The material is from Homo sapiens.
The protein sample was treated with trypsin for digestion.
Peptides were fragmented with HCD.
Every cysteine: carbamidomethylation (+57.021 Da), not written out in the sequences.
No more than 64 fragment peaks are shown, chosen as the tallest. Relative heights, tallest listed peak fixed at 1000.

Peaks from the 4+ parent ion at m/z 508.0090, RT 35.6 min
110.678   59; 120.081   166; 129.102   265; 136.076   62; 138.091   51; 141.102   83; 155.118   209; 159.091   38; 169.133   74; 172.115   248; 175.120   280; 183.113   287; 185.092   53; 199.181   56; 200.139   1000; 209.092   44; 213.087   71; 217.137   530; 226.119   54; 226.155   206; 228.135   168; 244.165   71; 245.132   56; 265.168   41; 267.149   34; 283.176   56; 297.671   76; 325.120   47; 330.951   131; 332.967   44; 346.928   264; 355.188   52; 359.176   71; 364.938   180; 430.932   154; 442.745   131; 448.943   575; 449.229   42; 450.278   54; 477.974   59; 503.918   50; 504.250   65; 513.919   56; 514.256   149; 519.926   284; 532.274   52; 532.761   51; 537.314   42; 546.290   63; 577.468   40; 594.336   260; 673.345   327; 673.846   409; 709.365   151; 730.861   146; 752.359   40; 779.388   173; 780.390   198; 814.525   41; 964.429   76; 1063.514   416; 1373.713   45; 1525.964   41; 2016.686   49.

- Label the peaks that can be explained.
  y1 +R 175.120
y3 +FK 450.278
y4 +S 537.314
y5 +G 594.336
y5^2 297.671
y6 +D 709.365
y6^2 355.188
y9 +PQE 1063.514
y12^2 +GPK 673.345
y12^3 449.229
y13^2 +D 730.861
y14^2 +P 779.388
y14^3 519.926
b2 +NL 228.135
b3 +M 359.176
a2 200.139
int PD-CO 185.092
int PD 213.087
int LM-CO 217.137
int PQ 226.119
int PK 226.155
int LM 245.132
int GPK 283.176
F immonium 120.081
y12^2 iso1 673.846

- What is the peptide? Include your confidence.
  NLMLPDGPKPQEDGSFKR
Posterior probability: 99%
Not ruled out: n/a

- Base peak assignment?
  For m/z 200.139, the assignment is a2: the first 2 residues (NL), charge 1+, minus CO.